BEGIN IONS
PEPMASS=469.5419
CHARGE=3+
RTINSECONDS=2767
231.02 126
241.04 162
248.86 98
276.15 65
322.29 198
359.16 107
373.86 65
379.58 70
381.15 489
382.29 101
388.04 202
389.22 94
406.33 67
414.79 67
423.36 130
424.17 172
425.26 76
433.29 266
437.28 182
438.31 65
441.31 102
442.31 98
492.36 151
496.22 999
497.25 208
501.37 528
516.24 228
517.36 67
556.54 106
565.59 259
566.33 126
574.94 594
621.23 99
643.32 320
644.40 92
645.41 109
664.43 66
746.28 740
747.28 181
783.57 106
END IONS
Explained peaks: 381.15 = y3 +FSK | 496.22 = y4 +D | 248.86 = y4++ | 643.32 = y5 +F | 322.29 = y5++ | 379.58 = y6++ +D | 437.28 = y7++ +D | 501.37 = y8++ +K | 574.94 = y9++ +F | 406.33 = b3 +EEF | 241.04 = b2-H2O | 388.04 = b3-H2O | 516.24 = b4-H2O | 746.28 = b6-H2O | 373.86 = b6-H2O++ | 231.02 = a2 | 382.29 = y3 iso1 | 497.25 = y4 iso1 | 517.36 = b4-H2O iso1 | 644.40 = y5 iso1 | 747.28 = b6-H2O iso1
Proposed peptides: {"EEFKDDFDFSK": "99%"}
Theoretical neutral mass: 1405.6038 Da | Mass error: +0.1 ppm | Bonds covered: 7 of 10 | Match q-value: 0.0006 | Taxon: Trypanosoma cruzi | Residues the ladder does not order: F9-K11

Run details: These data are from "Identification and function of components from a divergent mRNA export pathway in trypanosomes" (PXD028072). The biological source of the sample is Trypanosoma cruzi Dm28c. Sample conditions: strain: Dm28c; treatment: pull-down bait TcSub2. The proteins were cleaved with trypsin. MS/MS acquired on LTQ Orbitrap XL ETD. MS2 resolution: low (0.5 m/z tolerance).